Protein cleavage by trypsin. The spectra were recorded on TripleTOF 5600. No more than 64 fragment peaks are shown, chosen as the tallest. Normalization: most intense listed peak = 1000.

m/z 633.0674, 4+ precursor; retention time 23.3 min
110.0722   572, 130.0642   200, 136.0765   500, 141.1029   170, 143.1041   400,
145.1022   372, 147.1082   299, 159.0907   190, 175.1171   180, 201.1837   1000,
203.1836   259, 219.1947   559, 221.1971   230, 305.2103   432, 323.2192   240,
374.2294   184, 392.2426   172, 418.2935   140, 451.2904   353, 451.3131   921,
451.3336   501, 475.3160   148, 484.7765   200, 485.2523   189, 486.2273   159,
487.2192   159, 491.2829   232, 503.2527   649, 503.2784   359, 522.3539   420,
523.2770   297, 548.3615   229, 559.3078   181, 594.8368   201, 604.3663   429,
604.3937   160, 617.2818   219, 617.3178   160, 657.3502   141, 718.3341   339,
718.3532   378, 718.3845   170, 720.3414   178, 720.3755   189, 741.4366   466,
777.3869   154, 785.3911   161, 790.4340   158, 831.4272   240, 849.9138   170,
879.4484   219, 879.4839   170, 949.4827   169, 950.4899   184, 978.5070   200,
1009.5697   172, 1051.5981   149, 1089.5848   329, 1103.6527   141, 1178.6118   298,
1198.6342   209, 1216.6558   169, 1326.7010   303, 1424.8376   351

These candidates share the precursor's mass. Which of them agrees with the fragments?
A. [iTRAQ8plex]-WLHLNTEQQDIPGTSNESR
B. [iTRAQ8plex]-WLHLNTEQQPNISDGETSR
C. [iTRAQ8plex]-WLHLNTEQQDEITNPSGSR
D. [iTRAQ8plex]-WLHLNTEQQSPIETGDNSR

C fits best.

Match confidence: 99%
Fragment assignments: 110.0722 [imm H] | 159.0907 [imm W] | 175.1171 [y1] | 305.2103 [cleaved tag] | 484.7765 [b5^2+] | 485.2523 [y5-H2O] | 486.2273 [y5-NH3] | 491.2829 [b1] | 503.2527 [y5] | 604.3663 [b2] | 617.2818 [y6] | 718.3532 [y7] | 741.4366 [b3] | 785.3911 [b10^2+] | 831.4272 [y8] | 849.9138 [b11^2+] | 1051.5981 [b6-H2O] | 1198.6342 [b7] | 1326.7010 [b8]